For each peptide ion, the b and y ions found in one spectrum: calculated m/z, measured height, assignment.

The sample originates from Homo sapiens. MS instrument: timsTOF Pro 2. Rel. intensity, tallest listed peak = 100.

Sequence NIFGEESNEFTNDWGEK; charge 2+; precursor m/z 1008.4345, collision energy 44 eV
432.224 100.0 [b4+]
690.309 65.7 [b6+]
276.155 60.9 [y2+]
748.326 59.5 [y6+]
891.384 55.2 [b8+]
228.134 53.3 [b2+]
561.267 42.4 [b5+]
333.177 38.6 [y3+]
1239.528 36.2 [y10+]
634.283 33.3 [y5+]
1125.485 32.9 [y9+]
849.374 32.4 [y7+]
1167.495 31.4 [b10+]
777.341 30.5 [b7+]
519.256 29.5 [y4+]
1455.602 29.1 [y12+]
1268.543 26.2 [b11+]
1641.666 24.3 [y14+]
1326.560 21.4 [y11+]
996.442 20.5 [y8+]
375.203 18.6 [b3+]
1584.645 15.7 [y13+]
1020.427 12.4 [b9+]

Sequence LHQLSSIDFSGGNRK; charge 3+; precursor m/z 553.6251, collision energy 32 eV
584.291 100.0 [y11++]
309.670 98.6 [y6++]
880.427 98.6 [y8+]
531.300 94.4 [y5+]
383.204 82.6 [y7++]
666.357 77.8 [b6+]
640.833 75.7 [y12++]
440.717 72.9 [y8++]
447.738 72.2 [b8++]
564.788 70.8 [b10++]
894.468 65.3 [b8+]
765.400 63.9 [y7+]
266.154 62.5 [y5++]
492.293 59.0 [b4+]
474.278 54.2 [y4+]
618.332 49.3 [y6+]
579.325 41.0 [b5+]
993.511 34.0 [y9+]
1242.611 33.3 [b12+]
251.150 31.9 [b2+]
704.863 31.9 [y13++]
779.441 31.2 [b7+]
1167.575 29.2 [y11+]
379.209 23.6 [b3+]
678.831 6.2 [b13++]

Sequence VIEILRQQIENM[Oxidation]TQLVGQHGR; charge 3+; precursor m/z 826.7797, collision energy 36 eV
497.258 100.0 [y4+]
498.273 86.5 [y9++]
611.861 84.7 [b10++]
995.538 81.1 [y9+]
693.333 79.3 [y12++]
447.749 77.5 [y8++]
991.541 65.8 [b17++]
894.490 59.5 [y8+]

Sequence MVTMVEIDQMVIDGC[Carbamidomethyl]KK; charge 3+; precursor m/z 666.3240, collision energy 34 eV
883.928 100.0 [y15++]
819.439 39.7 [y7+]
767.884 34.9 [y13++]
720.371 34.6 [y6+]
597.286 32.8 [y10++]
653.828 31.3 [y11++]
360.689 29.4 [y6++]
492.260 25.9 [y4+]
332.164 23.8 [b3+]
718.350 22.5 [y12++]
607.287 21.5 [y5+]
833.404 21.5 [y14++]
562.273 20.9 [b5+]
463.204 19.2 [b4+]
804.399 17.5 [b7+]
691.315 15.9 [b6+]
933.462 15.5 [y16++]
231.116 15.0 [b2+]
1306.649 15.0 [y11+]
1193.565 14.2 [y10+]
919.426 12.1 [b8+]
539.773 11.3 [y9++]
950.480 11.3 [y8+]
1047.485 11.3 [b9+]
1277.594 10.2 [b11+]
1435.692 8.8 [y12+]
1078.538 8.1 [y9+]

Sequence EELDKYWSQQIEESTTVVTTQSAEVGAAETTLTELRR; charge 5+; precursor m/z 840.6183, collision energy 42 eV
654.299 100.0 [b10++]
852.450 90.7 [y16++]
916.479 70.0 [y17++]
808.934 56.7 [y15++]
1017.527 50.0 [y19++]
372.177 47.4 [b3+]
595.330 41.1 [y10++]
773.415 40.4 [y14++]
708.894 39.3 [y13++]
1116.595 38.5 [y21++]
967.003 37.8 [y18++]
710.841 37.0 [b11++]
775.362 36.3 [b12++]
526.240 33.3 [b8++]
659.360 28.9 [y12++]
1118.616 28.9 [y9+]
1051.473 27.0 [b8+]
308.153 25.6 [b5++]
964.441 25.6 [b7+]
1067.061 24.1 [y20++]
1420.674 23.3 [b11+]
839.883 22.2 [b13++]
487.203 20.7 [b4+]
1179.532 18.2 [b9+]
778.362 15.9 [b6+]
1167.119 14.8 [y22++]
1189.654 14.8 [y10+]
615.298 13.0 [b5+]
1307.590 7.0 [b10+]

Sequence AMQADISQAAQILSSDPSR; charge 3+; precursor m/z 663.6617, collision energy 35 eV
648.295 100.0 [y6+]
761.379 54.6 [y7+]
517.208 30.3 [b5+]
874.463 30.3 [y8+]
630.292 29.0 [b6+]
561.263 28.8 [y5+]
474.231 26.7 [y4+]
331.143 23.2 [b3+]
845.382 22.4 [b8+]
717.324 21.1 [b7+]
736.889 20.9 [y14++]
916.419 20.7 [b9+]
1115.515 20.5 [b11+]
987.456 18.1 [b10+]
1073.559 18.1 [y10+]
359.204 17.7 [y3+]
893.950 17.7 [y17++]
1272.654 13.9 [y12+]
1002.521 11.7 [y9+]
959.470 1.9 [y18++]

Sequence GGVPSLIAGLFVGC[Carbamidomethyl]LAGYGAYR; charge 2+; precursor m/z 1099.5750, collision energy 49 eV
338.182 100.0 [y2+]
624.372 83.3 [b7+]
1111.651 81.1 [b12+]
757.363 78.9 [y7+]
511.287 74.5 [b6+]
466.241 71.1 [y4+]
1012.583 71.1 [b11+]
865.514 70.0 [b10+]
870.447 70.0 [y8+]
1333.636 63.3 [y12+]
629.304 62.2 [y5+]
1687.862 62.2 [y16+]
1186.567 56.7 [y11+]
1030.478 53.3 [y9+]
1087.499 52.2 [y10+]
686.326 51.1 [y6+]
695.409 50.0 [b8+]
1168.672 37.8 [b13+]
1503.741 10.0 [y14+]

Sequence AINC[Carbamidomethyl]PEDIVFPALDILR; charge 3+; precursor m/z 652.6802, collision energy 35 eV
797.488 100.0 [y7+]
399.248 96.7 [y7++]
700.435 69.8 [y6+]
350.721 58.8 [y6++]
472.782 54.4 [y8++]
1043.625 42.8 [y9+]
401.287 40.1 [y3+]
459.202 39.6 [b4+]
1012.477 36.8 [b9+]
629.398 36.3 [y5+]
516.314 33.5 [y4+]
800.324 29.7 [b7+]
913.408 28.6 [b8+]
944.556 28.0 [y8+]
636.372 17.0 [y11++]
685.297 16.5 [b6+]

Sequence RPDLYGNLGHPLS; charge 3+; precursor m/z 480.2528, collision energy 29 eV
510.267 100.0 [y5+]
623.351 52.6 [y6+]
593.299 47.4 [y11++]
816.400 46.9 [b7+]
702.357 44.1 [b6+]
316.187 43.2 [y3+]
453.246 37.1 [y4+]
986.505 36.6 [b9+]
794.416 35.7 [y8+]
482.272 31.4 [b4+]
369.188 31.0 [b3+]
645.336 28.6 [b5+]
737.394 28.6 [y7+]
479.243 28.2 [y9++]